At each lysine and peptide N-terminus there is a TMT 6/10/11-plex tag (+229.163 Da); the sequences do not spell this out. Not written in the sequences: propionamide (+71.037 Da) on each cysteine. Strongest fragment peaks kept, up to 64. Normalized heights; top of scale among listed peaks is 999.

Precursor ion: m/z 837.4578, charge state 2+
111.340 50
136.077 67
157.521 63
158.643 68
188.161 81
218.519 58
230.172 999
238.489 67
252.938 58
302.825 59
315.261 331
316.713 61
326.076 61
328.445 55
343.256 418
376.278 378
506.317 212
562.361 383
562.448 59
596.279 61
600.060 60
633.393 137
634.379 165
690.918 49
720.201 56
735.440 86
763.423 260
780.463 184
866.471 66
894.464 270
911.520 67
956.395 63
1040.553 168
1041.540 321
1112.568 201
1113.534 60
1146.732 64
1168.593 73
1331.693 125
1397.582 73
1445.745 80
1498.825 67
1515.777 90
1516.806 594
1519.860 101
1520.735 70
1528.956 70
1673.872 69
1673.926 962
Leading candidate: LYQEMFAWK - 0.99
PTMs: only the fixed ones
Theoretical neutral mass: 1672.9053 Da
Mass error: -2.5 ppm
Share of listed intensity explained: 68%
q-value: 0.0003
From protein: Cytoplasmic dynein 1 heavy chain 1 (Dync1h1, Q9JHU4)
Order not fixed by the main ion series: none
Peak labels: 376.278 y1, 562.361 y2, 633.393 y3, 780.463 y4, 1040.553 y6, 1168.593 y7, 343.256 b1, 506.317 b2, 634.379 b3, 763.423 b4, 894.464 b5, 1041.540 b6, 1112.568 b7, 315.261 a1, 866.471 a5, 1673.926 parent, 136.077 immonium Y, 230.172 intact tag

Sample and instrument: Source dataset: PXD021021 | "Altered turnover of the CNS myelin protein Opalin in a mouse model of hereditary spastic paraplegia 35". Organism: Mus musculus. Sample details: material: brain myelin; mixed conditions: wild type and FA2H knockout at 6, 13 and 17 months. Peptides were generated by digestion with trypsin. Instrument for these spectra: LTQ Orbitrap Velos. Fragment peaks have been charge-reduced to 1+ wherever their charge could be determined.